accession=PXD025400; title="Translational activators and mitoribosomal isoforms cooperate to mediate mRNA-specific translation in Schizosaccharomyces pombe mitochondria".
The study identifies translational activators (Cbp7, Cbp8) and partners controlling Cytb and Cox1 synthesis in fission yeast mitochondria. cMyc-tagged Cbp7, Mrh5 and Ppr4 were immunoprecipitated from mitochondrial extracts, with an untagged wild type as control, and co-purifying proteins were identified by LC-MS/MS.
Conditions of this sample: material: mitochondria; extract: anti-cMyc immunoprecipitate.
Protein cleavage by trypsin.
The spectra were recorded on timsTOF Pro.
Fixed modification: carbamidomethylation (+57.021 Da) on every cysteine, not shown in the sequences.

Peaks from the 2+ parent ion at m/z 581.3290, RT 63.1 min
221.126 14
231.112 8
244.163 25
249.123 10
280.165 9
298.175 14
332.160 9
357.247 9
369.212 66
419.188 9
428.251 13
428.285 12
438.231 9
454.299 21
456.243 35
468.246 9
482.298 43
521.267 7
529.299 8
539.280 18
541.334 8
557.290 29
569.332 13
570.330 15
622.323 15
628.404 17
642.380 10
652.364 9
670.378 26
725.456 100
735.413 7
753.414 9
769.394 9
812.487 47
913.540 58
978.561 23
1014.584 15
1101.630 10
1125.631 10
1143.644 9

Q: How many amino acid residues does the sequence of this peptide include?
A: 11 residues.

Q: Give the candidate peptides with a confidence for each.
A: FTTSPSLAIPK
How sure: 0.99

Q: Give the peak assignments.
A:
  221.126 a2
  231.112 b2-H2O
  244.163 y2
  249.123 b2
  280.165 int. PSL-H2O
  298.175 int. PSL
  332.160 b3-H2O
  357.247 y3
  369.212 int. PSLA
  419.188 b4-H2O
  428.285 y4
  482.298 int. PSLAI
  628.404 y6
  725.456 y7
  812.487 y8
  913.540 y9
  1014.584 y10